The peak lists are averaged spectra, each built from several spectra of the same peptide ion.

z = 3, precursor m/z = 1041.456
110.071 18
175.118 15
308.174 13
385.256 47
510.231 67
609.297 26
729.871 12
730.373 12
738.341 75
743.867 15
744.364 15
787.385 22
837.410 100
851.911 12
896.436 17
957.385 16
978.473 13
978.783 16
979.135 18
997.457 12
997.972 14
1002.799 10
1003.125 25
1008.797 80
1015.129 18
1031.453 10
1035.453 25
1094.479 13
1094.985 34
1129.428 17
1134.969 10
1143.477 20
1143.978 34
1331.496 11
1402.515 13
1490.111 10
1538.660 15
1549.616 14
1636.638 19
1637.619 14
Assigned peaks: 175.118 y1 +R, 385.256 y3 +PL, 957.385 y8, 1129.428 y10 +GD, 1331.496 y12 +SD, 1402.515 y13 +A, 1549.616 y14 +F, 1636.638 y15 +S, 1143.477 y22^2, 308.174 b1 +(itraq4)-Y, 510.231 b3 +SD, 609.297 b4 +V, 738.341 b5 +E, 837.410 b6 +V, 743.867 b13^2, 787.385 b14^2 +S, 896.436 b16^2 +FA, 997.457 b18^2 +SD, 1031.453 y10-H3PO4, 1538.660 y15-H3PO4, 1094.479 y22-H3PO4^2, 1134.969 y22-NH3^2, 851.911 b15-H2O^2, 1008.797 prec-H3PO4^3, 1035.453 prec-H2O^3, 110.071 H immonium, 744.364 b13^2 13C, 997.972 b18^2 13C, 1094.985 y22-H3PO4^2 13C, 1143.978 y22^2 13C, 1637.619 y15 13C
ID: (itraq4)-YSDVEVPASVTGHSFASDGDSGTC(cam)S(ph)PLR (medium, 80%); (itraq4)-YSDVEVPASVTGHSFASDGDS(ph)GTC(cam)SPLR (very low, 15%); (itraq4)-YSDVEVPASVTGHSFASDGDSGT(ph)C(cam)SPLR (very low, 5%)
The peaks do not settle the modification site.
Source protein: Alpha-adducin (Add1, Q9QYC0); Protein positions: 407-434

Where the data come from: Sample from Mus musculus. MS/MS fragmentation: HCD.